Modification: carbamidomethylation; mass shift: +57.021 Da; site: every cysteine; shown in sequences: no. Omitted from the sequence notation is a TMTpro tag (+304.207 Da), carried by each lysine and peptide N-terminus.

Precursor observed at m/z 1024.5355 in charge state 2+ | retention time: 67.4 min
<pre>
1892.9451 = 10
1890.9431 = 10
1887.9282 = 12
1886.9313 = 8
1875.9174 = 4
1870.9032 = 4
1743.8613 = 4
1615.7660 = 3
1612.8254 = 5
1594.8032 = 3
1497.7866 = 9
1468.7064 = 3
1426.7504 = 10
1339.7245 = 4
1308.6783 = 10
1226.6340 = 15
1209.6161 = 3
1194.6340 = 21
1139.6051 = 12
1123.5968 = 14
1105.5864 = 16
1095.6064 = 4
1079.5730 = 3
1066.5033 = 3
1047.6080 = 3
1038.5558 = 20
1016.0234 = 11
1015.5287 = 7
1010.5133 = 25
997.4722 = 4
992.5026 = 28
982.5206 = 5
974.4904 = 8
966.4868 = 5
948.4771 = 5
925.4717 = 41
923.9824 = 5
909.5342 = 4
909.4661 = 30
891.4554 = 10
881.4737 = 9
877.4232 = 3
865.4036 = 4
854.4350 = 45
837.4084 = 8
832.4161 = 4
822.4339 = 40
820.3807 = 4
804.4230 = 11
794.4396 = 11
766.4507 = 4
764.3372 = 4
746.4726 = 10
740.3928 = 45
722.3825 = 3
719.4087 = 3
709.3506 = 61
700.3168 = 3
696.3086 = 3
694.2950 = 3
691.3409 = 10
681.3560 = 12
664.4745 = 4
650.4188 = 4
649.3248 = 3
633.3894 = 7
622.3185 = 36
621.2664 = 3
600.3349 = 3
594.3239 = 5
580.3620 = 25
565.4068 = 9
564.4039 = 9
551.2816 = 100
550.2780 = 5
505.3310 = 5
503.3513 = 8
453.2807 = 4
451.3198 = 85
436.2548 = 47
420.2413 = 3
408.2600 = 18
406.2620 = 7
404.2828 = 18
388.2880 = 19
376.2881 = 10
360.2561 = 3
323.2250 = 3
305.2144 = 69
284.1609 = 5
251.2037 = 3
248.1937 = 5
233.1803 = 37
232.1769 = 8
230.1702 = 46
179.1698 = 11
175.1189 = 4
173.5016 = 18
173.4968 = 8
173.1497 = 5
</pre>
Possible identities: {"MDASLSTLANCEK": "99%"}
Modified residues: only the fixed ones
Calculated monoisotopic mass: 2047.0575 Da
Share of listed intensity explained: 70%
Bonds covered: 12 of 12
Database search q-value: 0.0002
Protein match: Dynein axonemal light chain 1 (Dnal1, A0A096MJZ0)
Organism: Rattus norvegicus
Neutral mass: 2047.056 Da
Order not shown by the fragments: none
Explained peaks: 305.2144 whole tag | 408.2600 a1 | 436.2548 b1 | 451.3198 y1 | 551.2816 b2 | 580.3620 y2 | 594.3239 a3 | 622.3185 b3 | 681.3560 a4 | 691.3409 b4-H2O | 709.3506 b4 | 722.3825 y3-H2O | 740.3928 y3 | 794.4396 a5 | 804.4230 b5-H2O | 822.4339 b5 | 837.4084 y4-NH3 | 854.4350 y4 | 881.4737 a6 | 891.4554 b6-H2O | 909.4661 b6 | 925.4717 y5 | 982.5206 a7 | 992.5026 b7-H2O | 1010.5133 b7 | 1015.5287 p-H2O^2 | 1016.0234 p-NH3^2 | 1038.5558 y6 | 1095.6064 a8 | 1105.5864 b8-H2O | 1123.5968 b8 | 1139.6051 y7 | 1194.6340 b9 | 1209.6161 y8-NH3 | 1226.6340 y8 | 1308.6783 b10 | 1339.7245 y9 | 1426.7504 y10 | 1468.7064 b11 | 1497.7866 y11 | 1594.8032 y12-H2O | 1612.8254 y12

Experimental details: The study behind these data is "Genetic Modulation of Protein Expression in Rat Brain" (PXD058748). Organism(s): Rattus norvegicus. Digestion was done with trypsin. Spectra were acquired by HCD fragmentation; the instrument was Orbitrap Fusion.